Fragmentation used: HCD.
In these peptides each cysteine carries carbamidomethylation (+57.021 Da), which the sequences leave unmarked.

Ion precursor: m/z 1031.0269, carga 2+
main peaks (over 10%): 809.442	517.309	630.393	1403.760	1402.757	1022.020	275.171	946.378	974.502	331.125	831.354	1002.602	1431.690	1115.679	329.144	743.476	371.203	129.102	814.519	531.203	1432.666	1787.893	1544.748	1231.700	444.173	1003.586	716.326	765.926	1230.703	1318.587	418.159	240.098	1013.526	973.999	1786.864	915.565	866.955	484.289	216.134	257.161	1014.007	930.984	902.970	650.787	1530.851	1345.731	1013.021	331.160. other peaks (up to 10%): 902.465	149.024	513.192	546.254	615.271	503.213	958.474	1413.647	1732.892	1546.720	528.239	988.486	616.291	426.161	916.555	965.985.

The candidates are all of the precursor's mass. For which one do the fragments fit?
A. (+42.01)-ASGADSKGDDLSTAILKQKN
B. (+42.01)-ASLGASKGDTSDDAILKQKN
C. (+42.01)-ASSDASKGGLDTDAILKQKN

Result: A, (+42.01)-ASGADSKGDDLSTAILKQKN. The b and y ions that match come to 26 for A, 9 for B and 9 for C.

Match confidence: 99%
Explained peaks:
517.309	y4
630.393	y5
743.476	y6
814.519	y7
915.565	y8
1002.602	y9
1115.679	y10
1230.703	y11
1345.731	y12
1402.757	y13
1530.851	y14
765.926	y14++
809.442	y15++
1732.892	y16
866.955	y16++
902.465	y17++
930.984	y18++
974.502	y19++
329.144	b4
444.173	b5
531.203	b6
716.326	b8
831.354	b9
946.378	b10
1318.587	b14
1544.748	b16
371.203	y3-H2O
965.985	y19-NH3++
240.098	b3-H2O
426.161	b5-H2O
513.192	b6-H2O
615.271	b13-H2O++
650.787	b14-H2O++
1413.647	b15-H2O
503.213	a6
1022.020	precursor-H2O++
216.134	SK internal
257.161	KQ internal
331.125	SGAD internal
331.160	DSK internal
902.970	y17++ isotope
1231.700	y11 isotope
1403.760	y13 isotope